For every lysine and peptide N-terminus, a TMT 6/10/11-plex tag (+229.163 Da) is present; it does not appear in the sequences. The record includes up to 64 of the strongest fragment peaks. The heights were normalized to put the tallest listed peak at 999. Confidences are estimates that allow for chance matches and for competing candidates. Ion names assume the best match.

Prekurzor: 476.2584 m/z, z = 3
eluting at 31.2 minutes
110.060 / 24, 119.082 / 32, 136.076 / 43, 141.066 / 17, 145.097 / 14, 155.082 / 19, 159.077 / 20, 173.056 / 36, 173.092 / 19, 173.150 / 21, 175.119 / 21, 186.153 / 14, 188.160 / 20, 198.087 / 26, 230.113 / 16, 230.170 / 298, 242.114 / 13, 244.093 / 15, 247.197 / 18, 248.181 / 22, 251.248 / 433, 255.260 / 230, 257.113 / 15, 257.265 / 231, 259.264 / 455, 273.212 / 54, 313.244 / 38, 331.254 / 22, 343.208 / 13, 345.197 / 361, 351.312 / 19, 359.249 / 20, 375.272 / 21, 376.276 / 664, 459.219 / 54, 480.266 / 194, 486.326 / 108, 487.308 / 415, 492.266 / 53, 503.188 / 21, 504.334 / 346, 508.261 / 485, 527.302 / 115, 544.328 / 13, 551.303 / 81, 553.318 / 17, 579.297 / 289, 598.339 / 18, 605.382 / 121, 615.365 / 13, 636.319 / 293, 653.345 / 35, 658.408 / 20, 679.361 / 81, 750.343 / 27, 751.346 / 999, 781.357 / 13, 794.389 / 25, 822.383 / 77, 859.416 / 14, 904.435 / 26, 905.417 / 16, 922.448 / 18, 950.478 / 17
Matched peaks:
m/z 376.28: y1 +K
m/z 504.33: y2 +Q
m/z 605.38: y3 +T
m/z 345.20: b1 +D
m/z 508.26: b2 +Y
m/z 579.30: b3 +A
m/z 636.32: b4 +G
m/z 751.35: b5 +D
m/z 822.38: b6 +A
m/z 359.25: y1-NH3
m/z 486.33: y2-H2O
m/z 487.31: y2-NH3
m/z 658.41: y4-H2O
m/z 905.42: b7-H2O
m/z 480.27: a2
m/z 551.30: a3
m/z 794.39: a6
m/z 145.10: int AT-CO
m/z 155.08: int AT-H2O
m/z 173.06: int GD
m/z 173.09: int AT
m/z 230.11: int TQ
m/z 244.09: int AGD
m/z 136.08: imm Y
m/z 230.17: tag ion
Call: DYAGDATQK
Estimated confidence: very high
Modified residues: only the fixed ones | Chemical formula: C56[13C]8H101N13[15N]2O21 | Calculated monoisotopic mass: 1425.7506 Da | Cleavages seen: 8 of 8 | Organism: Pisum sativum | Measured neutral mass: 1425.753 Da | Order taken from the database: none

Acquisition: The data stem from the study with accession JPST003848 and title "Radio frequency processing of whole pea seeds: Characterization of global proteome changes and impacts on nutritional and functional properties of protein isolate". The sample originates from Lathyrus oleraceus subsp. oleraceus. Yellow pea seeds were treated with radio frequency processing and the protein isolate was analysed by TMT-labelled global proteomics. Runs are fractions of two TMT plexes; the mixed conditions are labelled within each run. Experimental condition: material: seed protein isolate. Protein cleavage by trypsin. Instrument for these spectra: Q Exactive.